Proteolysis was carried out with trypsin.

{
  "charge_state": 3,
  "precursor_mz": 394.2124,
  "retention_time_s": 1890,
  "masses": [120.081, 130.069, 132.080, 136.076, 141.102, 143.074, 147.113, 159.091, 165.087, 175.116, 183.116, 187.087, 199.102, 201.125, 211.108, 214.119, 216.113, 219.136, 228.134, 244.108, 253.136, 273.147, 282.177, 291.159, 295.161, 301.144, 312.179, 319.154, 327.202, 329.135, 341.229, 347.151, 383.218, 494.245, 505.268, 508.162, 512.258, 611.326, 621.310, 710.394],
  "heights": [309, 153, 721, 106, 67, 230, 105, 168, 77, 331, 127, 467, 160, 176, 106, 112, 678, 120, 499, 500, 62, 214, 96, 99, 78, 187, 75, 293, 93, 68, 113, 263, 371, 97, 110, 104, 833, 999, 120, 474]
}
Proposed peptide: GWLNVVEAHR (99%)
Modified residues: none
Chemical formula: C53H81N17O14
Error: +0.4 ppm
Intensity explained: 49%
Backbone bonds with an ion: 6 of 9
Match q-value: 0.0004
Measured neutral mass: 1179.615 Da
Residues the ladder does not order: G1-W2, L3-N4, H9-R10
Assigned peaks: y2 (312.179), y3 (383.218), y4 (512.258), y5 (611.326), y6 (710.394), b2 (244.108), y4-18 (494.245), a2 (216.113), internal-NV (214.119), internal-LN (228.134), internal-LNV (327.202), immonium W (159.091)